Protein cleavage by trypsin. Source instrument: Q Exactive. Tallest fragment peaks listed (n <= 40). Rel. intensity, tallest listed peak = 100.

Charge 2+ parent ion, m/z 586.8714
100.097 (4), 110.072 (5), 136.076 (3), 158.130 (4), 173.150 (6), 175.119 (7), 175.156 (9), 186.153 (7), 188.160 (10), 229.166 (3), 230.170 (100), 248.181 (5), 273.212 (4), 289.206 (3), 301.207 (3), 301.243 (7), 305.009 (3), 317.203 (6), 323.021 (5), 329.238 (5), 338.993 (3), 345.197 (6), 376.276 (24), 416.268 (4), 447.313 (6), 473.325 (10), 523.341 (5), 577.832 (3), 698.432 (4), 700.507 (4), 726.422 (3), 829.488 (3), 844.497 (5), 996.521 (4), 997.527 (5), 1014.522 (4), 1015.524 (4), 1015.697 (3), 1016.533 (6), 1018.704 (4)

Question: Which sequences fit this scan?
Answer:
  (tmt)-VSGPGVAK(tmt), 99%

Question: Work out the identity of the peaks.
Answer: {"y1": 376.276, "y2": 447.313, "y7": 844.497, "b1": 329.238, "b2": 416.268, "b6": 726.422, "a1": 301.243, "cleaved tag": 230.170}

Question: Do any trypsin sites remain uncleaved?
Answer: None were missed.

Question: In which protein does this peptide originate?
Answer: Filamin-A isoform X1 (flna, A0A8M3AYA1), residues 778 to 785.

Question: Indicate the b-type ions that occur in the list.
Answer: b1, b2 and b6.